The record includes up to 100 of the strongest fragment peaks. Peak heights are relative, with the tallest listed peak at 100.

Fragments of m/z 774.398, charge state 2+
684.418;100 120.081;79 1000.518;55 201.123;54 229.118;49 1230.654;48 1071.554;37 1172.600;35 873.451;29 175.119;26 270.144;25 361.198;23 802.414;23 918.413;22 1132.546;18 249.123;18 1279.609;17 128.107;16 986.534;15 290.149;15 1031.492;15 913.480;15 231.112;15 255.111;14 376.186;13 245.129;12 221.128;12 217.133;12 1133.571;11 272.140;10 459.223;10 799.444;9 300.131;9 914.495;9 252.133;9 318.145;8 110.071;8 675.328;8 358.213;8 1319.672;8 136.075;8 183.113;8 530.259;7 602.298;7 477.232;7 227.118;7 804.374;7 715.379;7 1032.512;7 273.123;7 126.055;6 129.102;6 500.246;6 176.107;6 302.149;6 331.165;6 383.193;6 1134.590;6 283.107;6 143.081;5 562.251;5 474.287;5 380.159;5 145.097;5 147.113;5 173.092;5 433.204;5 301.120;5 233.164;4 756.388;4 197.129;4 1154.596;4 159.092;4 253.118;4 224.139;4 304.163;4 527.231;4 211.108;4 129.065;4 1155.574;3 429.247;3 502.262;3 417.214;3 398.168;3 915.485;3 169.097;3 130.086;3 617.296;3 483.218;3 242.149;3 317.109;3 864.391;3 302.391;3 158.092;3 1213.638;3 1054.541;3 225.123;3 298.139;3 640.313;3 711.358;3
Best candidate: DLFTASNDPLLWR
Chance of being right: 0.99
Formula: C71H106N18O21
Theoretical neutral mass: 1546.7780 Da
Matched intensity: 51%
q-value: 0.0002
From protein: F-box only protein 7 (FBXO7, Q9Y3I1)
Location: 361-373
Peak identities:
120.08 imm F
145.10 TA-CO internal
158.09 y1-NH3
159.09 imm W
173.09 TA internal
175.12 y1
201.12 a2
211.11 b2-H2O
221.13 FT-CO internal
229.12 b2
231.11 FT-H2O internal
249.12 FT internal
317.11 SND internal
361.20 y2
376.19 b3
459.22 b4-H2O
477.23 b4
530.26 b5-H2O
617.30 b6-H2O
684.42 y5
799.44 y6
913.48 y7
1000.52 y8
1071.55 y9
1154.60 y10-H2O
1155.57 y10-NH3
1172.60 y10
1319.67 y11

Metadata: Species of origin: Homo sapiens. The sample: material: wound fluid; clinical group: fingertip amputation wound; treatment: silicone finger cap. Protease: trypsin. Spectra from Q Exactive HF.